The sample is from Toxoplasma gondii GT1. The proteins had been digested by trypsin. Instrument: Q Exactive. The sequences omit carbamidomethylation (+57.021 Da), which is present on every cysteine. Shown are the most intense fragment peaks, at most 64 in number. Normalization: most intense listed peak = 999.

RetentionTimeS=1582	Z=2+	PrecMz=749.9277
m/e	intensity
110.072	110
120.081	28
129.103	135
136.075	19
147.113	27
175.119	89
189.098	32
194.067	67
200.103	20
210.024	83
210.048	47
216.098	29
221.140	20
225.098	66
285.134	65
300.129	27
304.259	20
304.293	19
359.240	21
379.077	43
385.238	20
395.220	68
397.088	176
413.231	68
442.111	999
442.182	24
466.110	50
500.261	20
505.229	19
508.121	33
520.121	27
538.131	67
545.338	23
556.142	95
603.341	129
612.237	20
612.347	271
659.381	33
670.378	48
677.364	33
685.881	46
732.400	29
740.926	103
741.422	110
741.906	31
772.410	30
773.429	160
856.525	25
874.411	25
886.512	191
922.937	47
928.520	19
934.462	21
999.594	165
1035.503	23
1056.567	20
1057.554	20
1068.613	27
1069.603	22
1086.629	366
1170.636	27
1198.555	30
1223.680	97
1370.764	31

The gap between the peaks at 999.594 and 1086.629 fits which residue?
The observed gap, 87.035, agrees with the residue mass of serine (S), 87.032.

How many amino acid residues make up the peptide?
Peptide length = 13 residues.

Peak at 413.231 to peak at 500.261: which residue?
Gap of 87.030 observed, consistent with residue mass 87.032 for serine (S).

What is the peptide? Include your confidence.
#1 KFHSLLNNSVALR (confidence 0.99)

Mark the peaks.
{"175.12": "y(1)", "359.24": "y(3)", "545.34": "y(5)", "659.38": "y(6)", "773.43": "y(7)", "886.51": "y(8)", "999.59": "y(9)", "1086.63": "y(10)", "1223.68": "y(11)", "612.35": "y(11)++", "1370.76": "y(12)", "685.88": "y(12)++", "413.23": "b(3)", "500.26": "b(4)", "1068.61": "y(10)-H2O", "1069.60": "y(10)-NH3", "603.34": "y(11)-H2O++", "677.36": "y(12)-NH3++", "395.22": "b(3)-H2O", "385.24": "a(3)", "740.93": "precursor-H2O++", "741.42": "precursor-NH3++", "225.10": "int(HS)", "285.13": "int(FH)", "110.07": "immonium H", "120.08": "immonium F"}

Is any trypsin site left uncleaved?
The missed-cleavage count is 1, with no cut after K1.

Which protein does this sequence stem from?
Peroxiredoxin PRX3 (TGGT1_230410, S7V2Y3), residues 197 to 209.

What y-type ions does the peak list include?
y1, y3, y5, y6, y7, y8, y9, y10, y11 and y12.